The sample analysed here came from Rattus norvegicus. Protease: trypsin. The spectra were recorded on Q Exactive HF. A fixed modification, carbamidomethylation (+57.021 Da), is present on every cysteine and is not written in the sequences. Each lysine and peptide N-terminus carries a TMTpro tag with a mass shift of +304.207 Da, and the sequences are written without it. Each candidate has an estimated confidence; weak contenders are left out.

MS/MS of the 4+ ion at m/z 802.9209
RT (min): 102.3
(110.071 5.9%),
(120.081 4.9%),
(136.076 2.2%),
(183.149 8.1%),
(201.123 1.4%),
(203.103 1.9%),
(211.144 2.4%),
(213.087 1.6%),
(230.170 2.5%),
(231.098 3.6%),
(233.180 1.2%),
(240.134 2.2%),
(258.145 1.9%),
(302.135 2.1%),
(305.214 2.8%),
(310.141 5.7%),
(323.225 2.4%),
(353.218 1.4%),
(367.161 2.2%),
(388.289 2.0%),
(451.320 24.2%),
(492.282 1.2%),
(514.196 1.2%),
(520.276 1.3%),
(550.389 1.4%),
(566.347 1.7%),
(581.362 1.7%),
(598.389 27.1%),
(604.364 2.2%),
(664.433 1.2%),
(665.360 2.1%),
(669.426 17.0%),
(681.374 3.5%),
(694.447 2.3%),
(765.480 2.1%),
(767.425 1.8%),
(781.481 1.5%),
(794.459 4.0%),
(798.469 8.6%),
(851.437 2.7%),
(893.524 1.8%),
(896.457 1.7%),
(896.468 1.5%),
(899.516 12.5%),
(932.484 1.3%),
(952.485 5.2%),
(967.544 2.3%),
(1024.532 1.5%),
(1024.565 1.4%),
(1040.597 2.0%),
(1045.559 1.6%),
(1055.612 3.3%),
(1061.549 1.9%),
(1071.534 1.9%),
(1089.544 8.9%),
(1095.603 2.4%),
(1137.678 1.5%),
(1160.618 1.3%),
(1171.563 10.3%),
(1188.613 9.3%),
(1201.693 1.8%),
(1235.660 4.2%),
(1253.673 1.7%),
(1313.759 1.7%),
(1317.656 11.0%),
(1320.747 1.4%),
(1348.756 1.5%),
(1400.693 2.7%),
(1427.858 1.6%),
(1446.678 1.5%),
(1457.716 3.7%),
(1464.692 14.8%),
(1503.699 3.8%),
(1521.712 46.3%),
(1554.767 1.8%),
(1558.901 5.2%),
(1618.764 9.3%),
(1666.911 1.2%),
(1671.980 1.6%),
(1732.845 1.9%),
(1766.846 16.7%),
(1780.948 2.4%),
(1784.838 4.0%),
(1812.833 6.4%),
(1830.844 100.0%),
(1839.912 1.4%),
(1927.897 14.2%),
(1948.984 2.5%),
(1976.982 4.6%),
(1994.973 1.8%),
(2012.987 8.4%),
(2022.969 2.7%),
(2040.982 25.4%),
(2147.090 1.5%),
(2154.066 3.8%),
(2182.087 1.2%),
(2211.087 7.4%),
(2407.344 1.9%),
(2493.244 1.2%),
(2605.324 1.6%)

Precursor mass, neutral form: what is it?
In daltons, 3207.654, from (m/z − 1.00728) × 4.

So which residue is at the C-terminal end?
Lysine, K.

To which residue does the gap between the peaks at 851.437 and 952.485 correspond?
The observed gap, 101.048, agrees with the residue mass of threonine (T), 101.048.

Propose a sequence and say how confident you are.
SSWWTHVEM(ox)GPPDPILGVTEAFK
Match probability: 0.99

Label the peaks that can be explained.
- imm. H, 110.071
- imm. F, 120.081
- int PI-CO, 183.149
- int VT, 201.123
- int TE-CO, 203.103
- int PI, 211.144
- int PD, 213.087
- int TE, 231.098
- int GVT-H2O, 240.134
- int GVT, 258.145
- int TEA, 302.135
- cleaved tag, 305.214
- int PPD, 310.141
- int GPPD, 367.161
- y1, 451.320
- int PPDPI, 520.276
- y2-NH3, 581.362
- y2, 598.389
- b3, 665.360
- y3, 669.426
- y4, 798.469
- b4, 851.437
- y5, 899.516
- b5, 952.485
- y7, 1055.612
- a6, 1061.549
- b6-H2O, 1071.534
- b6, 1089.544
- a7, 1160.618
- b7, 1188.613
- b8, 1317.656
- y22-NH3 2+, 1400.693
- b9-H2O, 1446.678
- b10-CH4SO, 1457.716
- b9, 1464.692
- b10-H2O, 1503.699
- b10, 1521.712
- b11-CH4SO, 1554.767
- b11, 1618.764
- b13-CH4SO, 1766.846
- b13-H2O, 1812.833
- b13, 1830.844
- b14, 1927.897
- b15-CH4SO, 1976.982
- a15, 2012.987
- b15-H2O, 2022.969
- b15, 2040.982
- b17-CH4SO, 2147.090
- b16, 2154.066
- b17, 2211.087

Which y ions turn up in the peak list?
y1, y2, y3, y4, y5 and y7.

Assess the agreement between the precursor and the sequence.
Since the calculated m/z is 802.9213, the error works out to -0.5 ppm.

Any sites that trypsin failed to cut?
None were missed.

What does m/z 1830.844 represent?
What appears at m/z 1830.844 is b13, namely the first 13 residues (SSWWTHVEMGPPD), charge 1+.